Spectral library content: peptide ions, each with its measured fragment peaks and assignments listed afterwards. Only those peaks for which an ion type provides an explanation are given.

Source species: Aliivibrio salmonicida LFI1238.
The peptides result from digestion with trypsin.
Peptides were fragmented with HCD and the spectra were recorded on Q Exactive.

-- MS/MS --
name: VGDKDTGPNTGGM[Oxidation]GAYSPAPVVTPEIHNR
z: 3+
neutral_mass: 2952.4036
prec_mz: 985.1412
# m/z I(rel) annotation
205.064 34 GM[Oxidation] internal
212.103 18 PN internal
227.103 29 PE internal
238.118 12 TGP-H2O internal
244.129 17 a3
251.103 37 YS internal
256.129 57 TGP internal
262.086 15 GGM[Oxidation] internal
266.150 38 PAP internal
269.125 13 GPN internal
272.124 13 b3
289.162 39 y2
296.197 121 PVV internal
298.176 13 VTP internal
301.151 14 GDK internal
363.132 12 TGGM[Oxidation] internal
365.218 76 PAPV internal
383.203 103 y6++
397.245 116 PVVT internal
400.219 16 b4
409.195 29 y3-NH3
416.178 30 GDKD internal
426.220 137 y3
433.728 53 y7++
464.287 18 PAPVV internal
483.262 31 y8++
497.236 50 b5-H2O
515.246 57 b5
539.305 145 y4
565.334 29 PAPVVT internal
572.317 38 y10-H2O++
581.322 277 y10++
616.294 52 b6
643.278 16 b14-H2O++
655.304 36 b7-H2O
665.366 67 y12++
668.344 54 y5
673.316 55 b7
678.798 40 b15-H2O++
679.292 40 b15-NH3++
679.795 48 b15-NH3++ M+1
748.373 33 y6-NH3
760.325 13 b16-H2O++
760.825 16 b16-NH3++
765.399 725 y6
770.366 13 b8
803.840 33 b17-H2O++
866.448 530 y7
884.410 46 b9
896.897 16 b19++
965.517 472 y8
967.440 17 b10-H2O
1042.480 15 b11
1064.584 129 y9
1143.624 16 y10-H2O
1161.637 1000 y10
1232.675 134 y11
1312.706 42 y12-NH3
1329.728 558 y12
1374.592 42 b15
1416.756 148 y13
1537.668 38 b16
1560.694 37 b17-CH4SO
1579.823 58 y14
1606.679 16 b17-H2O
1624.687 66 b17
1728.781 34 b19-CH4SO
1792.781 52 b19
Chance of being right: 0.99

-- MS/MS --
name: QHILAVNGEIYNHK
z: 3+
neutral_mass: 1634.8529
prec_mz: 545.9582
# m/z I(rel) annotation
129.102 799 y1-H2O
130.086 233 y1-NH3
136.076 390 imm. Y
143.118 136 AV-CO internal
147.113 286 y1
157.134 101 LA-CO internal
159.076 73 GE-CO internal
171.113 109 AV internal
172.072 161 NG internal
185.128 137 LA internal
186.124 98 VN-CO internal
187.071 117 GE internal
199.180 127 IL-CO internal
214.119 104 VN internal
215.139 125 EI-CO internal
223.155 81 HI-CO internal
227.175 136 IL internal
243.134 81 EI internal
248.114 526 b2-H2O
249.098 1000 b2-NH3
251.150 111 HI internal
252.109 146 NH internal
266.125 242 b2
266.161 290 y2-H2O
273.163 53 b5-H2O++
281.143 62 y4++
284.172 435 y2
298.213 82 ILA internal
301.114 123 NGE internal
337.684 163 y5++
361.198 267 b3-H2O
362.182 500 b3-NH3
379.208 224 b3
380.203 55 y3-H2O
381.187 140 y3-NH3
393.201 108 y6-H2O++
398.214 278 y3
408.722 55 b8-NH3++
415.173 136 YNH internal
474.282 273 b4-H2O
475.265 465 b4-NH3
492.292 105 b4
535.335 65 a5
543.267 70 y4-H2O
544.252 186 y4-NH3
561.278 682 y4
563.329 427 b5
644.389 135 b6-H2O
645.372 88 b6-NH3
657.338 101 y5-NH3
662.399 183 b6
674.362 463 y5
803.405 118 y6
816.435 75 b8-NH3
842.415 54 y7-H2O
843.406 77 y7-NH3
860.425 297 y7
945.472 67 b9-NH3
957.442 133 y8-NH3
974.467 190 y8
1127.544 56 y10-NH3
Chance of being right: 0.99

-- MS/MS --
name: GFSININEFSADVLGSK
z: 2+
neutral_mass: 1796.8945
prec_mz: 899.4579
# m/z I(rel) annotation
129.102 555 y1-H2O
130.086 196 y1-NH3
143.118 115 LG-CO internal
147.113 335 y1
171.113 127 LG internal
173.129 488 SI-CO internal
177.102 628 a2
183.113 172 SI-H2O internal
185.165 122 VL-CO internal
187.108 105 DV-CO internal
200.139 464 IN-CO internal
201.123 422 SI internal
205.097 631 b2
213.160 94 VL internal
215.103 95 DV internal
226.082 92 NE-H2O internal
228.134 647 IN internal
234.145 172 y2
235.108 138 FS internal
244.093 237 NE internal
273.158 97 y3-H2O
274.104 110 SAD internal
274.118 875 b3-H2O
286.140 82 ADV internal
291.166 653 y3
292.129 923 b3
297.156 161 SIN-H2O internal
315.166 369 SIN internal
341.218 96 INI internal
357.177 106 INE internal
387.203 304 b4-H2O
391.161 135 NEF internal
404.251 706 y4
421.172 109 FSAD internal
478.193 105 NEFS internal
501.246 136 b5-H2O
502.229 336 b5-NH3
503.319 425 y5
519.257 83 b5
615.312 83 b6-NH3
618.346 267 y6
632.341 112 b6
689.384 224 y7
776.415 547 y8
923.483 632 y9
1034.515 94 y10-H2O
1052.527 380 y10
1148.556 81 y11-H2O
1149.545 150 y11-NH3
1166.570 1000 y11
1279.655 279 y12
1393.699 346 y13
Chance of being right: 0.99